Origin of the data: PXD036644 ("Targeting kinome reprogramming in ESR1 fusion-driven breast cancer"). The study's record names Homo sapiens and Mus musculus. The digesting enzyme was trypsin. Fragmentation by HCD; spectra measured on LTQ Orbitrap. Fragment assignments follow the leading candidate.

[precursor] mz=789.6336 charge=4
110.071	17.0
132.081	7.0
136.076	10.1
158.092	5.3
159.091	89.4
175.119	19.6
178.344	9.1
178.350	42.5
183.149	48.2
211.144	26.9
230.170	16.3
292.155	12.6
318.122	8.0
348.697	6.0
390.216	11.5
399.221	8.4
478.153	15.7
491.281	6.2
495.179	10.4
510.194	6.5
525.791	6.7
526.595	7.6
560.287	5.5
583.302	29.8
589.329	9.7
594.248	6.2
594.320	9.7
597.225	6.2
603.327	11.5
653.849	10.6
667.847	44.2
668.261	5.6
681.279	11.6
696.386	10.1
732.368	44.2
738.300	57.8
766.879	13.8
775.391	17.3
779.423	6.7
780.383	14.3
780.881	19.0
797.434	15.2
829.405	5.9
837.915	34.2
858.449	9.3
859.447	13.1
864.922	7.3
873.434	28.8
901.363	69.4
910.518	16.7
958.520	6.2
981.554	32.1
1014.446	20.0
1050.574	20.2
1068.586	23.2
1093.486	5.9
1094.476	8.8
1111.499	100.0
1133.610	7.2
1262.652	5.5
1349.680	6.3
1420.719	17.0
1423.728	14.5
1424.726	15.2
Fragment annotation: 175.12: y1 | 495.18: y3 | 594.25: y4 | 681.28: y5 | 738.30: y6 | 901.36: y7 | 1014.45: y8 | 1111.50: y9 | 583.30: b3 | 292.16: b3²⁺ | 696.39: b4 | 348.70: b4²⁺ | 797.43: b5 | 399.22: b5²⁺ | 910.52: b6 | 981.55: b7 | 491.28: b7²⁺ | 1068.59: b8 | 603.33: b9²⁺ | 667.85: b10²⁺ | 732.37: b11²⁺ | 526.60: b12³⁺ | 837.92: b13²⁺ | 873.43: b14²⁺ | 158.09: y1-NH3 | 318.12: y2-NH3 | 478.15: y3-NH3 | 1093.49: y9-H2O | 1094.48: y9-NH3 | 779.42: b5-H2O | 390.22: b5-H2O²⁺ | 1050.57: b8-H2O | 525.79: b8-H2O²⁺ | 594.32: b9-H2O²⁺ | 780.38: b12-H2O²⁺ | 780.88: b12-NH3²⁺ | 829.41: b13-NH3²⁺ | 864.92: b14-NH3²⁺ | 183.15: internal LP-CO | 211.14: internal LP | 510.19: internal HEEN | 110.07: imm. H | 136.08: imm. Y | 159.09: imm. W | 230.17: intact tag
Top candidate: [+229.1629]-THDLTLASHEENPAWLPLYGSVC[+57.0215]C[+57.0215]R (prob. 0.99)
Molecular formula: C135[13C]4H212N37[15N]O42S2
Monoisotopic mass: 3154.5167 Da
Matched intensity: 82%
Protein's organism: Homo sapiens
Precursor neutral mass: 3154.505 Da
Residues the ladder does not order: T1-D3, W15-L16